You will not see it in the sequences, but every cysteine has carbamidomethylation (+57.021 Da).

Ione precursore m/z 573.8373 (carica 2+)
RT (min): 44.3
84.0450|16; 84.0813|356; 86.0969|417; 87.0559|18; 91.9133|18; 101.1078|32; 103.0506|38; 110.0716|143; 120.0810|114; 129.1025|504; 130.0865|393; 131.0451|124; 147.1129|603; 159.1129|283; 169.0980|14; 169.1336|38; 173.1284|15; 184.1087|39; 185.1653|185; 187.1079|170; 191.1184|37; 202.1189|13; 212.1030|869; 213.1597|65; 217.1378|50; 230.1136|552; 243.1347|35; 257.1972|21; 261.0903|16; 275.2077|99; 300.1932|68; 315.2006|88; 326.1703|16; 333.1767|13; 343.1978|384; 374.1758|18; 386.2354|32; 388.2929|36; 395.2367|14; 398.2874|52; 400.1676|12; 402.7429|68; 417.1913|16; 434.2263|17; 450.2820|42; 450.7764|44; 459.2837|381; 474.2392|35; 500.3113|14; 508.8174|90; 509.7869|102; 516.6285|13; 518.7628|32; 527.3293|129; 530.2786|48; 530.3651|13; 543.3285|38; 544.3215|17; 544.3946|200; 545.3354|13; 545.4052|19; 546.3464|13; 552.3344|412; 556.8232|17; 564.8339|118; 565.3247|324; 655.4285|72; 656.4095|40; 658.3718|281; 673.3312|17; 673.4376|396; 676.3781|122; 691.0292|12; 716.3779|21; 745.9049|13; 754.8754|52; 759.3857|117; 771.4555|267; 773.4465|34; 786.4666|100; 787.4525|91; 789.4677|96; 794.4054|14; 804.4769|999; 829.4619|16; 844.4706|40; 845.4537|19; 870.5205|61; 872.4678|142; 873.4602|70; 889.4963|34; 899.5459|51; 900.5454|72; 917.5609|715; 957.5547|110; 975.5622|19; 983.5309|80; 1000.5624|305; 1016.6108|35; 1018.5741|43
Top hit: [Carbamyl]-SVLMERLKK (99%)
Modifications: carbamylation on the N-terminus
Theoretical neutral mass: 1145.6591 Da
Explained intensity: 74%
Bond coverage: 8 of 8
Stretches of unproven order: none
Interpreted peaks: 804.48 (y6); 212.10 (b2-H2O); 917.56 (y7); 147.11 (y1); 230.11 (b2); 129.10 (y1-H2O); 86.10 (L/I immonium); 673.44 (y5); 130.09 (y1-NH3); 343.20 (b3); 459.28 (y7 2+); 84.08 (K-NH3 immonium); 565.32 (prec-NH3 2+); 1000.56 (b8); 544.39 (y4); 185.17 (internal VL-CO); 872.47 (b7); 527.33 (internal ERLK); 131.05 (b1); 564.83 (prec-H2O 2+); 759.39 (b6); 786.47 (y6-H2O); 275.21 (y2); 787.45 (y6-NH3); 508.82 (y8 2+); 315.20 (a3); 983.53 (b8-NH3); 655.43 (y5-H2O); 402.74 (y6 2+); 213.16 (internal VL); 398.29 (internal RLK); 899.55 (y7-H2O); 530.28 (internal LMER); 450.28 (y7-H2O 2+); 844.47 (a7); 656.41 (y5-NH3); 103.05 (a1); 388.29 (y3); 474.24 (b4); 101.11 (K immonium); 257.20 (y2-H2O); 374.18 (internal LME); 261.09 (internal ME); 84.05 (E-H2O immonium); 417.19 (internal MER); 202.12 (a2)

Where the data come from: Material from Homo sapiens was analysed. Sample conditions: strain: U2OS; treatment: untreated; time: 0 h; extract: His10-SUMO-2 conjugate purification (denaturing). The digesting enzyme was trypsin. Which fragmentation method? HCD.